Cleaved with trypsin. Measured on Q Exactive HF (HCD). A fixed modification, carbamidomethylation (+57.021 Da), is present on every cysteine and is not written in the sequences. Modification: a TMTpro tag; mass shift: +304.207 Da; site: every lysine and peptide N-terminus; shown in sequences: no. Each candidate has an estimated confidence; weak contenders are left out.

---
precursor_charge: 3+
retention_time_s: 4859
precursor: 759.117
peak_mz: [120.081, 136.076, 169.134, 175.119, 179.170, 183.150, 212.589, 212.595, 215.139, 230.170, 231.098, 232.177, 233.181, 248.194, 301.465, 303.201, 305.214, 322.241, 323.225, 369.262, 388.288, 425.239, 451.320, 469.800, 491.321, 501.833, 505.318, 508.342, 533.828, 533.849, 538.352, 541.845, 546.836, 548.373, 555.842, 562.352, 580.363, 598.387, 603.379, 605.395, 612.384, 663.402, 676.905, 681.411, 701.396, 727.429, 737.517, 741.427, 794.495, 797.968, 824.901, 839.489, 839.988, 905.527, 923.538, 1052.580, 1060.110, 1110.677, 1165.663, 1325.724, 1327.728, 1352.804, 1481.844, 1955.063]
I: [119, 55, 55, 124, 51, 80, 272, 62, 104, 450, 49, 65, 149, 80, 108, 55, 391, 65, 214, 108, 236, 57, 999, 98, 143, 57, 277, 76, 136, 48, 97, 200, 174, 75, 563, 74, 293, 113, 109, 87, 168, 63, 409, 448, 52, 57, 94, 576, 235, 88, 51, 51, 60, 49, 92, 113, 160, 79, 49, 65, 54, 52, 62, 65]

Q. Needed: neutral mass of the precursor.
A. Taking the proton mass 1.00728 off the m/z and then multiplying by 3 gives 2274.329 Da.

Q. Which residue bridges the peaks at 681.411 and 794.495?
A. Difference 113.084, in line with leucine or isoleucine (L/I) (residue mass 113.084).

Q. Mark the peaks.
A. y1 at 451.32; y2 at 580.36; y3 at 681.41; y4 at 794.50; y5 at 923.54; y6 at 1052.58; y7 at 1165.66; b1 at 737.52; b1(2+) at 369.26; b4(2+) at 469.80; b5(2+) at 505.32; b6 at 1110.68; b6(2+) at 555.84; b7(2+) at 612.38; b8 at 1352.80; b8(2+) at 676.91; b9 at 1481.84; b9(2+) at 741.43; b10(2+) at 797.97; y2-18 at 562.35; y3-18 at 663.40; y5-18 at 905.53; b6-18(2+) at 546.84; b7-18(2+) at 603.38; b11-18(2+) at 839.49; TI internal at 215.14; TE internal at 231.10; intact tag at 305.21; b11-18(2+) M+1 at 839.99

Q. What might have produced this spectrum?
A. KSGGATIEELTEK
Chance of being right: 0.99

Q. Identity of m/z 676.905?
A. m/z 676.905, ion b8(2+), the first 8 residues (KSGGATIE), charge 2+.